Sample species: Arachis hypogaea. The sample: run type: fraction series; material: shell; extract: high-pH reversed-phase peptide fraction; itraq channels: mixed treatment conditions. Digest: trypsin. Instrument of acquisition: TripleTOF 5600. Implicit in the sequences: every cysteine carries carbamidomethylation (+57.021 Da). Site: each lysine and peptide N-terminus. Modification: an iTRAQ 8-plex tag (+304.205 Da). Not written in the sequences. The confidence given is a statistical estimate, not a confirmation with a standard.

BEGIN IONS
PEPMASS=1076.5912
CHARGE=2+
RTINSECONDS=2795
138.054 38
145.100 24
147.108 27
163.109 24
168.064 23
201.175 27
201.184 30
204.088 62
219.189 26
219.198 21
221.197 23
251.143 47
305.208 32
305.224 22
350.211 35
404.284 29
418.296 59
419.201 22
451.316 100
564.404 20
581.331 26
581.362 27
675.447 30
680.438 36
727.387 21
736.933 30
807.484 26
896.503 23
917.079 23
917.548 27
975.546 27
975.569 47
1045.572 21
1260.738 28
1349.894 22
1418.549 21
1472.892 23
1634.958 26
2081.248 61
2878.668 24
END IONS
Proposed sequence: LYVTNSLFSAWDK (confidence 90%)
Elemental formula: C87[13C]14H154N22[15N]2O27
Monoisotopic mass: 2151.1826 Da
Precursor error: -6.8 ppm
Share of listed intensity explained: 18%
Bond coverage: 4 of 12
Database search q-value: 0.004
Precursor neutral mass: 2151.168 Da
Order not shown by the fragments: T4-D12
Assignments: b(1) at 418.296, y(1) at 451.316, b(2) at 581.362, b(3) at 680.438